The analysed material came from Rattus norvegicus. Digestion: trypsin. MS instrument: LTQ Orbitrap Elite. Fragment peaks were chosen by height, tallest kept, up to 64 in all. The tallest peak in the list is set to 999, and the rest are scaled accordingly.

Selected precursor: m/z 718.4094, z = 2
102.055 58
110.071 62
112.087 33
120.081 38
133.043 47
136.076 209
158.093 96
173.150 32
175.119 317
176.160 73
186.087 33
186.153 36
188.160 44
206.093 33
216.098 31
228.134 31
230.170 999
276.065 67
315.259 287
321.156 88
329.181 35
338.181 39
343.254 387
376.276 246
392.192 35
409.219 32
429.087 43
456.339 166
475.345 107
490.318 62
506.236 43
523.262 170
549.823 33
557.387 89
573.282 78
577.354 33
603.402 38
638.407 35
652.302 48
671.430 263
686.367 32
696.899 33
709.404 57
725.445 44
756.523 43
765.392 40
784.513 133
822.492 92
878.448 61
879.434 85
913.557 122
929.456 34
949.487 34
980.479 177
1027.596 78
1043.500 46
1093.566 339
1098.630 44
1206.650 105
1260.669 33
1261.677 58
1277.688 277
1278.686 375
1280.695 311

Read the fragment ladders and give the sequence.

The 2+ precursor ion, m/z 718.4094, has neutral mass 1434.804 Da.

y series, read from the C-terminus, starting from water plus a proton (19.018):
y1 175.119: +156.101 = R
y2 338.181: +163.062 = Y
y3 409.219: +71.038 = A
y4 523.262: +114.043 = N
y5 652.302: +129.040 = E
y6 765.392: +113.090 = L/I
y7 879.434: +114.042 = N
y8 980.479: +101.045 = T
y9 1093.566: +113.087 = L/I
From the final y ion to the full peptide (MH+): 342.25 = L/I with the terminal +229.16

From the N-terminus, the b series, with one proton (1.007) as its origin:
b1 343.254: +342.247 = L/I with the terminal +229.16
b2 456.339: +113.085 = L/I
b3 557.387: +101.048 = T
b4 671.430: +114.043 = N
b5 784.513: +113.083 = L/I
b6 913.557: +129.044 = E
b7 1027.596: +114.039 = N
b8 1098.630: +71.034 = A
Interval from the last b ion to the full peptide (MH+ less H2O): 319.17 = a gap (could be R + Y, in either order)

The peptide in the match is (tmt)-IITNLENAYR, at 1434.803 Da by calculation. The steps do not tell L from I, so the letters chosen there are not shown by the ladders.

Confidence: high
Explained peaks:
230.170 intact tag
343.254 b(1)
1093.566 y(9)
175.119 y(1)
315.259 a(1)
671.430 b(4)
136.076 Y immonium
980.479 y(8)
523.262 y(4)
456.339 b(2)
784.513 b(5)
913.557 b(6)
158.093 y(1)-17
557.387 b(3)
321.156 y(2)-17
879.434 y(7)
1027.596 b(7)
102.055 E immonium
709.404 p-18^2
652.302 y(5)
1098.630 b(8)
756.523 a(5)
506.236 y(4)-17
765.392 y(6)
338.181 y(2)
392.192 y(3)-17
329.181 internal ITN
112.087 R-17 immonium
186.087 internal NA
409.219 y(3)
228.134 internal NL
216.098 internal TN